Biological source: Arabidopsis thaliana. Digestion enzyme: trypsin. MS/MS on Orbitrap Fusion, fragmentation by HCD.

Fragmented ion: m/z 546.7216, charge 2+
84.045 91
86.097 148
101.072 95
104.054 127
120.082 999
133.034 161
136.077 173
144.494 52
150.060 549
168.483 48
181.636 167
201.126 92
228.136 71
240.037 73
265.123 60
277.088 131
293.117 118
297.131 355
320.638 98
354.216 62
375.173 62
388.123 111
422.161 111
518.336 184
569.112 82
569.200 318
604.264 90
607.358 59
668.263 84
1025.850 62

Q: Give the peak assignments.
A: 150.060 = y1; 297.131 = y2; 293.117 = b2; 422.161 = b3; 569.200 = b4; 668.263 = b5; 265.123 = a2; 228.136 = int. VQ; 277.088 = int. EM(+15.99); 375.173 = int. M(+15.99)VQ; 84.045 = imm(E-18); 101.072 = imm(Q); 104.054 = imm(M); 120.082 = imm(F); 136.077 = imm(Y)

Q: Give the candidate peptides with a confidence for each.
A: YEEM(+15.99)VQFM (almost certain)

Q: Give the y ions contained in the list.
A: y1 and y2.